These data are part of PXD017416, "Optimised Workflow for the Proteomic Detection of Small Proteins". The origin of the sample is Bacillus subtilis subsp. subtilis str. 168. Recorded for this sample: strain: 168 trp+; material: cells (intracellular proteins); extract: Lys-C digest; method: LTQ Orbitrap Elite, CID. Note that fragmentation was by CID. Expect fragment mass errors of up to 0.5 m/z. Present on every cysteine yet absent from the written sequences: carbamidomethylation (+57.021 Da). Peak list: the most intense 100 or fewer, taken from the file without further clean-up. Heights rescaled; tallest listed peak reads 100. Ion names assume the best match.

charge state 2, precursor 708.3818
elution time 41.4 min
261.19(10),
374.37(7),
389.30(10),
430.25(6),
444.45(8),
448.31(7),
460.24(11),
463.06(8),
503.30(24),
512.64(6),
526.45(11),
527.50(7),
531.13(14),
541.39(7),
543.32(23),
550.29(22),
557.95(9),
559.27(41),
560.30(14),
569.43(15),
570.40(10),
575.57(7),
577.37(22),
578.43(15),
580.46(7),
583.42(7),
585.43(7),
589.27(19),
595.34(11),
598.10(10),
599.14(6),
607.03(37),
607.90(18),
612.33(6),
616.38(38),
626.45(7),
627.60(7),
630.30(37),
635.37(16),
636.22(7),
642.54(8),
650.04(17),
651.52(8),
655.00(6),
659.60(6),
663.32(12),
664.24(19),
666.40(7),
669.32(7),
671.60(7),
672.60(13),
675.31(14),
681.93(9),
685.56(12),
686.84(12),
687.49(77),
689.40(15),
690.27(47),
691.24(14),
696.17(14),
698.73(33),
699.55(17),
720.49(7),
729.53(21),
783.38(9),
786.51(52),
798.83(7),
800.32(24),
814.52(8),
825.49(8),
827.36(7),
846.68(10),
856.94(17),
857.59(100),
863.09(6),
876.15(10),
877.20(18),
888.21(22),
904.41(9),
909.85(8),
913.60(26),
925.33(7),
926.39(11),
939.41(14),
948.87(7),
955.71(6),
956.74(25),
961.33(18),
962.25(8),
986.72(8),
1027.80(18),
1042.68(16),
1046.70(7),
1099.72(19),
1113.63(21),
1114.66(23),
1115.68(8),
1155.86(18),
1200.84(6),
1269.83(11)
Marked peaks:
261.19 → b2
374.37 → y3
389.30 → b3
460.24 → b4
503.30 → y4
541.39 → b5-H2O
559.27 → b5
560.30 → b5 isotope
612.33 → b6-H2O
616.38 → y5
630.30 → b6
687.49 → y6
729.53 → b7
783.38 → b8-NH3
786.51 → y7
800.32 → b8
857.59 → y8
913.60 → b9
956.74 → y9
1027.80 → y10
1042.68 → b10
1155.86 → y11
1269.83 → b12
ID: MEQAVAVAIENLK (confidence 0.99)
Modifications: none | Chemical formula: C61H106N16O20S | Matched intensity: 39% | Backbone bonds with an ion: 10 of 12 | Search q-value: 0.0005 | Neutral mass: 1414.749 Da | Order not shown by the fragments: M1-E2, N11-L12